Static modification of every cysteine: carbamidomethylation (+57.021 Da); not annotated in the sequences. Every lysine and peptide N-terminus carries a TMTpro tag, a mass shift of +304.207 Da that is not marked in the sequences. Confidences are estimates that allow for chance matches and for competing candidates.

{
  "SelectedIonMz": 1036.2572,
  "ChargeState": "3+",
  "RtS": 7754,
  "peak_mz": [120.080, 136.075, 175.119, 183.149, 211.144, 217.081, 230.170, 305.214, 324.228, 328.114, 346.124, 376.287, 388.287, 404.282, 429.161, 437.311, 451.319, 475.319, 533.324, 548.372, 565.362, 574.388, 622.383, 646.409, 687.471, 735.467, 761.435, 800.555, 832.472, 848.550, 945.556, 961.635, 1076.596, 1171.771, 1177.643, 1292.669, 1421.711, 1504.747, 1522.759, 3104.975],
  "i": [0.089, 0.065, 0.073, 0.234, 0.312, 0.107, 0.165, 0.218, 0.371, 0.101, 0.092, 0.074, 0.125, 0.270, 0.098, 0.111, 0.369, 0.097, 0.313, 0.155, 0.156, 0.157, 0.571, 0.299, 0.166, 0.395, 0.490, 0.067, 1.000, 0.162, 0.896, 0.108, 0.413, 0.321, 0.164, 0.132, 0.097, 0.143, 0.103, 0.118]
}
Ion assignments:
ion	m/z
y1	451.319
y2	565.362
y3	622.383
y4	735.467
y5	848.550
y6	961.635
y8	1171.771
b1	404.282
b2	533.324
b3	646.409
b4	761.435
b5	832.472
b6	945.556
b7	1076.596
b8	1177.643
b9	1292.669
b10	1421.711
b11	1522.759
b11-H2O	1504.747
a1	376.287
PI-CO internal	183.149
PI internal	211.144
TD internal	217.081
PIL internal	324.228
TDE-H2O internal	328.114
TDE internal	346.124
PILI internal	437.311
intact tag	305.214
Candidate: VELN(+0.98)ALMTDETISNVPILILGNK
ID confidence: 0.99
Elemental formula: C126[13C]14H238N28[15N]4O43S | Matched intensity: 85% | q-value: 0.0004 | Neutral mass: 3105.750 Da | Stretches of unproven order: I12-V15, P16-I17

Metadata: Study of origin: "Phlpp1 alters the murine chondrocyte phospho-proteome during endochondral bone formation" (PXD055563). Sample origin: Mus musculus. Conditions of this sample: material: chondrocytes; extract: total protein (unenriched); fraction: 09. Enzyme used for proteolysis: trypsin. Spectra were acquired on Orbitrap Fusion Lumos.